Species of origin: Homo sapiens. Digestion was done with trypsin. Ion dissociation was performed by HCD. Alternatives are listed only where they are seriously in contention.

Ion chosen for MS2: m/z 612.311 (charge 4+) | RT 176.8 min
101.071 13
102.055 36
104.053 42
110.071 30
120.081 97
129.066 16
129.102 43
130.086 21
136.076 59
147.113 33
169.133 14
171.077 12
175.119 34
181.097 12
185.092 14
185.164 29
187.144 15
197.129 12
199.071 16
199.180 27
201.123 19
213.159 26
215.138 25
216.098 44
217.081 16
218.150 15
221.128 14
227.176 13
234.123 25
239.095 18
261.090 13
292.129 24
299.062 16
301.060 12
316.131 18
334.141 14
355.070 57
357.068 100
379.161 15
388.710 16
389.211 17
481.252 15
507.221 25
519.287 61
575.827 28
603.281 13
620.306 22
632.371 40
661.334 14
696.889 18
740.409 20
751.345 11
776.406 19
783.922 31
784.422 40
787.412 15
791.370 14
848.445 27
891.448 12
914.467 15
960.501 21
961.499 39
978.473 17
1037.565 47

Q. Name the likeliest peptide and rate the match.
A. TNYQIMESSELIPRPGHQFAK (very high)

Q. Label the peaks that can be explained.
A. immonium Q 101.07, immonium E 102.06, immonium M 104.05, immonium H 110.07, immonium F 120.08, y1-18 129.10, y1-17 130.09, immonium Y 136.08, y1 147.11, b2-17 199.07, LI-28 internal 199.18, y2-17 201.12, b2 216.10, ES internal 217.08, y2 218.15, LI internal 227.18, ME internal 261.09, YQ internal 292.13, b3 379.16, b4 507.22, y9^2 519.29, y10^2 575.83, b5-17 603.28, b5 620.31, y11^2 632.37, y12^2 696.89, y13^2 740.41, b6 751.35, y14^2 783.92, y14^2 M+1 784.42, y15^2 848.45, y17-18^2 961.50, y9 1037.57

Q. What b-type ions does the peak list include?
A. b2, b3, b4, b5 and b6.

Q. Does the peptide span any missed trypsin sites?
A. None.